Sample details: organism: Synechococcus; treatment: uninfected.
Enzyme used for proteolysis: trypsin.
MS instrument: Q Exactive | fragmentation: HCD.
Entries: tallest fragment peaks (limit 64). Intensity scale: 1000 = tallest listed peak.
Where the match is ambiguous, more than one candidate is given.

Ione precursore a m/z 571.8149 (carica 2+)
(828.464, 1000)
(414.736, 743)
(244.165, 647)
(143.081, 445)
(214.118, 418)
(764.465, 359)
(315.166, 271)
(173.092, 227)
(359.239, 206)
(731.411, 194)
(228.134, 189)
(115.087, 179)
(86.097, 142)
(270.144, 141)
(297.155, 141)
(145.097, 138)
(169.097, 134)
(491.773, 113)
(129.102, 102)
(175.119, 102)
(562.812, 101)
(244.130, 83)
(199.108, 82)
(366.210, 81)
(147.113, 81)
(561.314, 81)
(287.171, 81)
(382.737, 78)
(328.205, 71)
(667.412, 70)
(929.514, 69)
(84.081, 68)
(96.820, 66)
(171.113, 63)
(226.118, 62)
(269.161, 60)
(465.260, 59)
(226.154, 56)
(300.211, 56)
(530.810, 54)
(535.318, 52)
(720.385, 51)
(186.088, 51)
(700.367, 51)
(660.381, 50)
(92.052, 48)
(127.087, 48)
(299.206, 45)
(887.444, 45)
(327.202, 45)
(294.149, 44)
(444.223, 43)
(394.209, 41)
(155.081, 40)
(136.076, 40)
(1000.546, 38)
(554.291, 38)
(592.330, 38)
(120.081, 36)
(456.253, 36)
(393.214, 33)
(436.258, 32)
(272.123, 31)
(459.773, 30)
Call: AAATPPLQVM(+15.99)K, probability 99%
Mods: oxidation on M10 | Monoisotopic mass: 1141.6165 Da | Cleavages seen: 7 of 10 | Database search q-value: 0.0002
Assigned peaks: immonium K-NH3 (84.081) | immonium L/I (86.097) | a2 (115.087) | y1-H2O (129.102) | b2 (143.081) | internal AT-CO (145.097) | y1 (147.113) | internal AT-H2O (155.081) | internal TP-CO (171.113) | internal AT (173.092) | internal TP (199.108) | b3 (214.118) | internal AAT-H2O (226.118) | internal QV (228.134) | internal AAT (244.130) | internal ATP (270.144) | a4 (287.171) | y2 (294.149) | b4-H2O (297.155) | b4 (315.166) | y6(2+) (366.210) | y7-CH4SO(2+) (382.737) | y3 (393.214) | b5-H2O (394.209) | y7(2+) (414.736) | internal PPLQ (436.258) | y8-H2O(2+) (456.253) | y8(2+) (465.260) | y9-H2O(2+) (491.773) | p-H2O(2+) (562.812) | y6-CH4SO (667.412) | y6 (731.411) | y7-CH4SO (764.465) | y7 (828.464) | y8 (929.514) | y9 (1000.546)